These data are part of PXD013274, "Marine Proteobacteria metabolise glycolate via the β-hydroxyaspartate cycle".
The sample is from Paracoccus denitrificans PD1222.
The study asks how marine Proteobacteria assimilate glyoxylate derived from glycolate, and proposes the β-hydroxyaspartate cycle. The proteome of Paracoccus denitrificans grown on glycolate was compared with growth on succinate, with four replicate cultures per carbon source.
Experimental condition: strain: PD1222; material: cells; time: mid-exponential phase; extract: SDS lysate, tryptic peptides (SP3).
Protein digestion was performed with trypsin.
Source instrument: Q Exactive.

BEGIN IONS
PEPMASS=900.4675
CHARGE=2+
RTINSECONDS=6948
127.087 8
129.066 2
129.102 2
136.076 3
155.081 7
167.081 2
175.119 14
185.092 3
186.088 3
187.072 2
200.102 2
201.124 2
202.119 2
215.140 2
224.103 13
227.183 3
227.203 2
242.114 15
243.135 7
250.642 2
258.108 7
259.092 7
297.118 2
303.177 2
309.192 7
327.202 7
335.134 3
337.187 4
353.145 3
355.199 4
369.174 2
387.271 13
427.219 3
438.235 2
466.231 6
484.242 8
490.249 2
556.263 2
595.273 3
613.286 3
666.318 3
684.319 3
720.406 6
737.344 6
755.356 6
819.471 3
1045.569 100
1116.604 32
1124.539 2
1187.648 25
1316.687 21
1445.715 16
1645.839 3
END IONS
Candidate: GPSLEEAAPEVFADLVR
How sure: 90%
PTMs: none | Molecular formula: C80H126N20O27 | Theoretical neutral mass: 1798.9101 Da | Error: +5.7 ppm | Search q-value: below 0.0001 | Protein match: Pyruvate, phosphate dikinase (Pden_0541, A1AZF9) | Position in protein: 261-277 | Protein's organism: Paracoccus denitrificans | Measured neutral mass: 1798.920 Da | Stretches of unproven order: G1-P2, P9-E10, F12-D14, L15-V16
Fragment matches:
- 1045.569: y9
- 1116.604: y10
- 1187.648: y11
- 1316.687: y12
- 1445.715: y13
- 242.114: b3
- 175.119: y1
- 387.271: y3
- 224.103: b3-18
- 127.087: a2
- 484.242: b5
- 327.202: a4
- 155.081: b2
- 243.135: int LE
- 259.092: int EE
- 466.231: b5-18
- 755.356: b8
- 720.406: y6
- 737.344: b8-18
- 355.199: b4
- 337.187: b4-18
- 1645.839: y15
- 684.319: b7
- 427.219: int PSLE
- 613.286: b6
- 185.092: int PS
- 819.471: y7
- 666.318: b7-18
- 595.273: b6-18
- 369.174: int EAAP
- 187.072: int AD
- 556.263: int PSLEE
- 201.124: int SL
- 215.140: int LE-28
- 167.081: int PS-18